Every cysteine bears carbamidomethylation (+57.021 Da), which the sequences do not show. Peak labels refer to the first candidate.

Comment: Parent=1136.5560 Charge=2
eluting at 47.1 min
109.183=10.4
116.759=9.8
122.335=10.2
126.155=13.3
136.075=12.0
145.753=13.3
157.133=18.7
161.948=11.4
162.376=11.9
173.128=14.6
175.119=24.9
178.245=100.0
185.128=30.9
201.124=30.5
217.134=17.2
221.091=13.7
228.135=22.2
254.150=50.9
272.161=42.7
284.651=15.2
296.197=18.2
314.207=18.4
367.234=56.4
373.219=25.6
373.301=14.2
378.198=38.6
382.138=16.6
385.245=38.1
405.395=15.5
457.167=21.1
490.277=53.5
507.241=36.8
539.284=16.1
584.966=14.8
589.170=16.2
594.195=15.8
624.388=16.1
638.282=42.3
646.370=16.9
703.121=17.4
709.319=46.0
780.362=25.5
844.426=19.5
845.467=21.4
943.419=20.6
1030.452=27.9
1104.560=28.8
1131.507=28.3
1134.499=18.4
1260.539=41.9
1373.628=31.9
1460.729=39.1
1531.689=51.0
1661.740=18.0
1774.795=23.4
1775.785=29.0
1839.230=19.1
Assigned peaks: imm(Y) = 136.075; a2 = 157.133; int IS-CO = 173.128; b2 = 185.128; int IS = 201.124; int LN = 228.135; b3-H2O = 254.150; b3 = 272.161; int ISL-H2O = 296.197; int ISL = 314.207; b4-H2O = 367.234; y4 = 378.198; b4 = 385.245; y5 = 507.241; y6 = 638.282; y7 = 709.319; y8 = 780.362; y9 = 943.419; y10 = 1030.452; y11 = 1131.507; y12 = 1260.539; y13 = 1373.628; y15 = 1531.689; y17 = 1774.795; y17 iso1 = 1775.785
Candidate: AISLLNEGTIETSYAAMEGSSK, 99%
Mods: none | Molecular formula: C96H158N24O37S | Precursor mass error: +1.5 ppm | Explained intensity: 54% | Cleavages seen: 15 of 21 | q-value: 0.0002 | Measured neutral mass: 2271.097 Da | Stretches of unproven order: A1-I2, N6-E7, G8-T9, G19-K22

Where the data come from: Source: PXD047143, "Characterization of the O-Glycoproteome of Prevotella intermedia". The material is from Prevotella intermedia ATCC 25611 = DSM 20706. Conditions of this sample: strain: ATCC 25611. The protease here was trypsin. The experiment used Orbitrap Fusion Lumos as its mass spectrometer.